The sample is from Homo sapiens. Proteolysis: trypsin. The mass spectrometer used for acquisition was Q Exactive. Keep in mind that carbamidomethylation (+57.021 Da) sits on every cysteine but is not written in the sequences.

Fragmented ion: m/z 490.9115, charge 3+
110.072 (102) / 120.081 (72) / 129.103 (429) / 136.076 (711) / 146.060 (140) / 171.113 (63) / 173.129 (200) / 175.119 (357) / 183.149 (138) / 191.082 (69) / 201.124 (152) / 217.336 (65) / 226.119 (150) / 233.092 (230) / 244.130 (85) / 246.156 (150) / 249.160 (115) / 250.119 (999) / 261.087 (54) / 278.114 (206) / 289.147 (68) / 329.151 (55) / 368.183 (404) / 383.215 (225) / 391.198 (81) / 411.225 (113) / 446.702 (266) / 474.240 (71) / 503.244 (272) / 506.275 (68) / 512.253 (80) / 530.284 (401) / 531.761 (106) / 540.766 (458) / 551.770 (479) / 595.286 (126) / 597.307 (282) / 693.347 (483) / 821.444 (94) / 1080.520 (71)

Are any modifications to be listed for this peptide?
Negative.

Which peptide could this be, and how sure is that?
NYIGSDKYFHAR (prob. 0.99)

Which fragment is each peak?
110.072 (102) [H immonium] / 120.081 (72) [F immonium] / 129.103 (429) [?] / 136.076 (711) [Y immonium] / 146.060 (140) [?] / 171.113 (63) [internal IG] / 173.129 (200) [?] / 175.119 (357) [y1] / 183.149 (138) [?] / 191.082 (69) [?] / 201.124 (152) [?] / 217.336 (65) [?] / 226.119 (150) [?] / 233.092 (230) [?] / 244.130 (85) [internal DK] / 246.156 (150) [y2] / 249.160 (115) [?] / 250.119 (999) [a2] / 261.087 (54) [b2-NH3] / 278.114 (206) [b2] / 289.147 (68) [?] / 329.151 (55) [?] / 368.183 (404) [?] / 383.215 (225) [y3] / 391.198 (81) [b3] / 411.225 (113) [y6++] / 446.702 (266) [?] / 474.240 (71) [?] / 503.244 (272) [y8-H2O++] / 506.275 (68) [?] / 512.253 (80) [y8++] / 530.284 (401) [y4] / 531.761 (106) [y9-H2O++] / 540.766 (458) [y9++] / 551.770 (479) [?] / 595.286 (126) [?] / 597.307 (282) [y10++] / 693.347 (483) [y5] / 821.444 (94) [y6] / 1080.520 (71) [y9]

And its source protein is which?
Serum amyloid A-1 protein (SAA1, P0DJI8), residues 46 to 57 (other genes whose proteins hold it: 1).

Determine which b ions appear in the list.
b2 and b3.